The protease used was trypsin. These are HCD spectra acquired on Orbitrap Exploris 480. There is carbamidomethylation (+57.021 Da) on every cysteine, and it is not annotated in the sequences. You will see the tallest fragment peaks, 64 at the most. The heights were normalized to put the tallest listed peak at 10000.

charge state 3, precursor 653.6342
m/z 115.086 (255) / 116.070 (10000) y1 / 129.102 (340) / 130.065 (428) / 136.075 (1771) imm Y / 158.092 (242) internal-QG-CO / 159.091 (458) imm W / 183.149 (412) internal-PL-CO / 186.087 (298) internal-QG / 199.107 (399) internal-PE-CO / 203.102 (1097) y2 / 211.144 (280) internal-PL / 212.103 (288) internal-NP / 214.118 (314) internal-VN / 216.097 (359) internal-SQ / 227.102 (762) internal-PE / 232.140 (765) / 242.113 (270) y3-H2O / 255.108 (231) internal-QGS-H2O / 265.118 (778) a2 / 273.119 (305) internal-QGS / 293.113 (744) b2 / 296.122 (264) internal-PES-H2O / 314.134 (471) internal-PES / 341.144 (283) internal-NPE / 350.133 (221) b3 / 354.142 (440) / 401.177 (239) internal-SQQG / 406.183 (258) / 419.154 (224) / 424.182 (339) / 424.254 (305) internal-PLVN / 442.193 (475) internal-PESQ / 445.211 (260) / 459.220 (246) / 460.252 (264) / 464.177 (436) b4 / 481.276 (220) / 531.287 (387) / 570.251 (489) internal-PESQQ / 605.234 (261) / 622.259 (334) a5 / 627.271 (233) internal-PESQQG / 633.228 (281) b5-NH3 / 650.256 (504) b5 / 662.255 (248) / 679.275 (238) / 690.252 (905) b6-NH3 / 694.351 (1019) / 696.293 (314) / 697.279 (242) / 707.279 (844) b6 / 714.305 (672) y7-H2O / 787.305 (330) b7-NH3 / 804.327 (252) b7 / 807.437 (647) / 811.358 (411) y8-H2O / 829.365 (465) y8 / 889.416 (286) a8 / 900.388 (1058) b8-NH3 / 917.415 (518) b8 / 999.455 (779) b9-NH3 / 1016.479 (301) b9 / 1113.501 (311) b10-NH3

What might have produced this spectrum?
YEGNWGPLVNPESQQGSP, very strong, 99%

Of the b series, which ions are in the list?
b2, b3, b4, b5, b6, b7, b8 and b9.